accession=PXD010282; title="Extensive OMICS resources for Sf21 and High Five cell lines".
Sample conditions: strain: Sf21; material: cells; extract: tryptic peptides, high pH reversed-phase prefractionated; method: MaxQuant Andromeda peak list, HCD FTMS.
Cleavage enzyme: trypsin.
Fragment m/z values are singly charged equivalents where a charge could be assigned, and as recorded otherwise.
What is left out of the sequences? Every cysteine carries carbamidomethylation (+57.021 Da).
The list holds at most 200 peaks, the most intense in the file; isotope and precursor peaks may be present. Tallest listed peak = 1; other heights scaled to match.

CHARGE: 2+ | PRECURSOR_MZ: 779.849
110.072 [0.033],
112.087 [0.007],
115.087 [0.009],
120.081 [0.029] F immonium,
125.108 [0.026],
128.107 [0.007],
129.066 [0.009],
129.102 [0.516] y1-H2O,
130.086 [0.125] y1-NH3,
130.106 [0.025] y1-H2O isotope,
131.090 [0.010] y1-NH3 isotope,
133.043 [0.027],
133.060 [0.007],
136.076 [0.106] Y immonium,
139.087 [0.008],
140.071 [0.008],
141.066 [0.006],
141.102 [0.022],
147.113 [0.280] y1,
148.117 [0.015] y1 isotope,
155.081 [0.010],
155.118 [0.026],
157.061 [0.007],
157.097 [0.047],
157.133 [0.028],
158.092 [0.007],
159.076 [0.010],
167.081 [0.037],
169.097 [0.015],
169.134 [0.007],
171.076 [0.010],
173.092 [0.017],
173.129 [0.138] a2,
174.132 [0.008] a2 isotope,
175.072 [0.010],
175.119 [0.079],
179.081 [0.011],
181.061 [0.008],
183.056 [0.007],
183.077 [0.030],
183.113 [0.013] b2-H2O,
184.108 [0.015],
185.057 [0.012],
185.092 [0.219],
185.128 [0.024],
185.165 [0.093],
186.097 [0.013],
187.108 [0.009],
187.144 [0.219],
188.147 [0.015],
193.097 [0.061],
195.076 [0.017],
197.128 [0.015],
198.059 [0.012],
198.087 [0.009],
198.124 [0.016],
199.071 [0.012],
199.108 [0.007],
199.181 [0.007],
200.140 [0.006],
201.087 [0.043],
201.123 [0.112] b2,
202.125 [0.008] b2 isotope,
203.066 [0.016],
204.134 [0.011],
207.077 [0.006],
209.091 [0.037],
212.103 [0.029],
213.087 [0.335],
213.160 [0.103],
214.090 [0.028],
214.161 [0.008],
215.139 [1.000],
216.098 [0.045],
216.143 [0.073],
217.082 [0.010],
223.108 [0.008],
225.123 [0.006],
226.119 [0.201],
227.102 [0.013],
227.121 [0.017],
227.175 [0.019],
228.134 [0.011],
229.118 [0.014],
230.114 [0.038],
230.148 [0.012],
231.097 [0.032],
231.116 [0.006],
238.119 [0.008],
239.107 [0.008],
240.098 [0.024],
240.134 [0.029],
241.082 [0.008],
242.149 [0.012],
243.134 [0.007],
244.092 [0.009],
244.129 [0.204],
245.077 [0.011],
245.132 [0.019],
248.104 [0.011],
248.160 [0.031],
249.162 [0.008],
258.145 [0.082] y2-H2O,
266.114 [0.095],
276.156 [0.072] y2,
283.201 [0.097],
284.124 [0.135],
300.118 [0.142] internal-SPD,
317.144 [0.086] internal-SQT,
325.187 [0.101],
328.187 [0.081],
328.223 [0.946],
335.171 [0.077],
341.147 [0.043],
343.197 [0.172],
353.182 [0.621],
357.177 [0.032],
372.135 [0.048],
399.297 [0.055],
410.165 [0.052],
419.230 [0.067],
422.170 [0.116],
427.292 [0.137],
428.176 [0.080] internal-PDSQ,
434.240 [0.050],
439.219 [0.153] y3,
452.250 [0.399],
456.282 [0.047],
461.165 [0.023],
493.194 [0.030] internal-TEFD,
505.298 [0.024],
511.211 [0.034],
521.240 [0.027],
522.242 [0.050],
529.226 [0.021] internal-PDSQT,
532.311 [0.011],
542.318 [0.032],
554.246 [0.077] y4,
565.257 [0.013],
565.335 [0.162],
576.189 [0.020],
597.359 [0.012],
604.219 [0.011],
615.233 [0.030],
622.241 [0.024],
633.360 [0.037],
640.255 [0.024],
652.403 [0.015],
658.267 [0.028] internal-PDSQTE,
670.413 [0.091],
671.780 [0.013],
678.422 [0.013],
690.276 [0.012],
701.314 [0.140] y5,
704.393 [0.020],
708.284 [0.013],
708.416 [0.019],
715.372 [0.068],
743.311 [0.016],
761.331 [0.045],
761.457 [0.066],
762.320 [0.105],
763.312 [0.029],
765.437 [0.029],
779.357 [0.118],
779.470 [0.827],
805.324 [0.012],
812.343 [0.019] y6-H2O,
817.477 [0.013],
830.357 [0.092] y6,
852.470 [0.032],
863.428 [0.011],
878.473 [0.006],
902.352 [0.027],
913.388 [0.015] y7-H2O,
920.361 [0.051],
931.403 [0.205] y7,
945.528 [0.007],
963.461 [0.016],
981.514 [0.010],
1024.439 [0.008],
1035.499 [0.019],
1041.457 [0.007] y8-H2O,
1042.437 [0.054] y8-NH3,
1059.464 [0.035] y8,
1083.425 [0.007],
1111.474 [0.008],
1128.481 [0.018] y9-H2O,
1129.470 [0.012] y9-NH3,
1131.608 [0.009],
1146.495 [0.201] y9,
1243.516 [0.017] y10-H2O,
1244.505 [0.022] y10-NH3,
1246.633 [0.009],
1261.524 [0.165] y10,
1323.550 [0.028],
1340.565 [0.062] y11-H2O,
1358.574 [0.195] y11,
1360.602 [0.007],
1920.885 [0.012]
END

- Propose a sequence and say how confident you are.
  LSPDSQTEFDYEK - 99%

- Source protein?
  GTPase-GDP dissociation stimulator vimar (LOC118282475, A0A2H1VCX0, Spodoptera frugiperda), residues 551 to 563.

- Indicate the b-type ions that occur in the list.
  b2.